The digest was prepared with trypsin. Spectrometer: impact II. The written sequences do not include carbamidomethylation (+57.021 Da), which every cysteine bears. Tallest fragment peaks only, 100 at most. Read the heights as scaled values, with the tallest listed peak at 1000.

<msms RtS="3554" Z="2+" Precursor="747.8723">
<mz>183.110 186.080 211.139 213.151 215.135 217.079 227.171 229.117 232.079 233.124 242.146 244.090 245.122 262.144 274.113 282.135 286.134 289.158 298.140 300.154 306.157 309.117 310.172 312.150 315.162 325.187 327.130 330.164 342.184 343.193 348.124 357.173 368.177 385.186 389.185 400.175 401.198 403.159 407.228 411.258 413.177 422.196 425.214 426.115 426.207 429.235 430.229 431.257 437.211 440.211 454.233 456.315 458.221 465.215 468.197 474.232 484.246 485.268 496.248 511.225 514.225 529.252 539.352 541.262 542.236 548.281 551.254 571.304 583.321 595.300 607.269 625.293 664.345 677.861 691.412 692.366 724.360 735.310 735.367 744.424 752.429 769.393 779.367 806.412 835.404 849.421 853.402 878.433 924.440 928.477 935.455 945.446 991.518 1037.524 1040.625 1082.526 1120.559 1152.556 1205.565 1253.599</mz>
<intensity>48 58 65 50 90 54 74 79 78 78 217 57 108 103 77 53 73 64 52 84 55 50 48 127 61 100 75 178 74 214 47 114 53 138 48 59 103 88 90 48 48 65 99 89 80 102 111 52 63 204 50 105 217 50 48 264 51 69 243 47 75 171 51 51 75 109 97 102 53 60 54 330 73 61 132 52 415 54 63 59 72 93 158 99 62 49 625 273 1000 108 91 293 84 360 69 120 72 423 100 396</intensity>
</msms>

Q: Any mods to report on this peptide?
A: No modifications to list.

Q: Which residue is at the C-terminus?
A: R, that is, arginine.

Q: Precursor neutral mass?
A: The m/z less the proton mass (1.00728), all multiplied by 2, is 1493.730 Da.

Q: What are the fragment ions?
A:
y3	425.214
y4	496.248
y5	625.293
y6	724.360
y7	853.402
y8	924.440
y9	1037.524
y10	1152.556
y11	1253.599
b3	242.146
b4	343.193
b5	458.221
b6	571.304
y2-NH3	245.122
y7-H2O	835.404
b4-H2O	325.187
b5-H2O	440.211
a5	430.229
int(TD)	217.079
int(DL)	229.117
int(DLA)	300.154
int(ITD)	330.164
int(AITD)	401.198

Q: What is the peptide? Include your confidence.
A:
1. GAITDLAEVEAYSR - 0.99

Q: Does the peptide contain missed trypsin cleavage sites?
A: None.

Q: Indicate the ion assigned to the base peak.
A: m/z 924.440, ion y8, the last 8 residues (AEVEAYSR), charge 1+.

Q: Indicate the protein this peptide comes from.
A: Internal virion protein (gp36, A9J7C3), residues 310 to 323.

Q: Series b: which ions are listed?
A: b3, b4, b5 and b6.